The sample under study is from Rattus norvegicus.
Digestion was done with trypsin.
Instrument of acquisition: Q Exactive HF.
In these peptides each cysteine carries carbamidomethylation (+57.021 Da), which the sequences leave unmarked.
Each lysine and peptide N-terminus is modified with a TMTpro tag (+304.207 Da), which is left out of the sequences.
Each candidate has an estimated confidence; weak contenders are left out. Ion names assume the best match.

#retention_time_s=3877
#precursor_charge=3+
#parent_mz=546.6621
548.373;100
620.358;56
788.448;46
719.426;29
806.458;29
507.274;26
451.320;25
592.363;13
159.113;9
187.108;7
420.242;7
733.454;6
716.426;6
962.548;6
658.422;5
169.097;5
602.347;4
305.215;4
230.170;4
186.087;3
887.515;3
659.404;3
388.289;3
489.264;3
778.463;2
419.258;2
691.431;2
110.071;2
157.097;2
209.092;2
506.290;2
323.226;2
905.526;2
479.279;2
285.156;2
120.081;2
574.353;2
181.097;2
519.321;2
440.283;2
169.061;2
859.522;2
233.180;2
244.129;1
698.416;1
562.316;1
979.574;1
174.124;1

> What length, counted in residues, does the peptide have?
Number of residues: 10.

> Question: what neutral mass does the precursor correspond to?
1636.964 Da, from (m/z − 1.00728) × 3.

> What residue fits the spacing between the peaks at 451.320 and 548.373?
A gap of 97.053 fits proline (P), residue mass 97.053.

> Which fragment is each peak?
157.097 [internal VG], 159.113 [internal VS-CO], 169.097 [internal VS-H2O], 186.087 [internal GQ], 187.108 [internal VS], 244.129 [internal SVG], 285.156 [internal VGQ], 305.215 [whole tag], 420.242 [b1], 451.320 [y1], 479.279 [a2], 489.264 [b2-H2O], 507.274 [b2], 548.373 [y2], 592.363 [a3], 602.347 [b3-H2O], 620.358 [b3], 658.422 [y3-H2O], 659.404 [y3-NH3], 691.431 [a4], 716.426 [y4-NH3], 719.426 [b4], 733.454 [y4], 778.463 [a5], 788.448 [b5-H2O], 806.458 [b5], 887.515 [b6-H2O], 905.526 [b6], 962.548 [b7]

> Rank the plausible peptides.
DSIVSVGQPK [0.99]

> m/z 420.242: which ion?
That's b1 at m/z 420.242, in other words the first residue (D), charge 1+.

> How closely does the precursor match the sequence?
Calc. m/z 546.6621, error 0.0 ppm.